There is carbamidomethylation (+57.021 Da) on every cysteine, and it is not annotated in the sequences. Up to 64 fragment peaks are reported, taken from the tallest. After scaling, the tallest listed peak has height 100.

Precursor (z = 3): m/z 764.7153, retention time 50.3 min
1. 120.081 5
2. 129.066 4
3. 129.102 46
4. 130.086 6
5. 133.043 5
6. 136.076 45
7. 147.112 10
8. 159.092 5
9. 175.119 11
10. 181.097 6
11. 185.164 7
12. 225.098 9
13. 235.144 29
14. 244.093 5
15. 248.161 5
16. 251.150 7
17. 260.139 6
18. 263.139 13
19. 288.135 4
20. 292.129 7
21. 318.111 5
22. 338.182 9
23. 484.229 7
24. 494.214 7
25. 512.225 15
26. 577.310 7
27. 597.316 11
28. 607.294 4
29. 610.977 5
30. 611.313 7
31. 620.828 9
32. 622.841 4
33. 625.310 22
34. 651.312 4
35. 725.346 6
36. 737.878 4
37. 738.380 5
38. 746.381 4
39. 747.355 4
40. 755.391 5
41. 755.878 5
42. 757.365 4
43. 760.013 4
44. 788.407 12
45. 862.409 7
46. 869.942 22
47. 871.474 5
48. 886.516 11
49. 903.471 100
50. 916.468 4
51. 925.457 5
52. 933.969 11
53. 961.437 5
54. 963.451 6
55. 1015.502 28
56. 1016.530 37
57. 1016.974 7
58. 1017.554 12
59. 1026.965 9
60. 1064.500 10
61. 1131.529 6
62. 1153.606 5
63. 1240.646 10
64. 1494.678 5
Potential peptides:
1) YVYQYTTESRN[+0.9840]GVVGTANLR, probability 85%
2) none of these, probability 15%
Molecular formula: C100H154N28O34
Theoretical neutral mass: 2291.1182 Da
Mass error: +2.5 ppm
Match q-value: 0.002
Taxon: Dicentrarchus labrax
Neutral mass: 2291.124 Da
Peaks accounted for: 175.119 [y1], 886.516 [y9], 622.841 [y12^2], 737.878 [y14^2], 788.407 [y15^2], 869.942 [y16^2], 933.969 [y17^2], 1015.502 [y18^2], 263.139 [b2], 925.457 [y17-NH3^2], 235.144 [a2], 136.076 [Imm-Y], 738.380 [y14^2 M+1]

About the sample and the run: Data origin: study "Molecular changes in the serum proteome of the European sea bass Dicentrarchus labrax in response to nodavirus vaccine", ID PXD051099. Sample: Dicentrarchus labrax. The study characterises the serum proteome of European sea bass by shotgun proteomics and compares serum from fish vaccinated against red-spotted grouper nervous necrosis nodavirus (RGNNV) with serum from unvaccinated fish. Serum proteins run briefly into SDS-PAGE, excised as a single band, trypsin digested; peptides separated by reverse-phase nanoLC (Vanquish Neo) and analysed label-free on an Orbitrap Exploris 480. enzyme=trypsin. Source instrument: Orbitrap Exploris 480.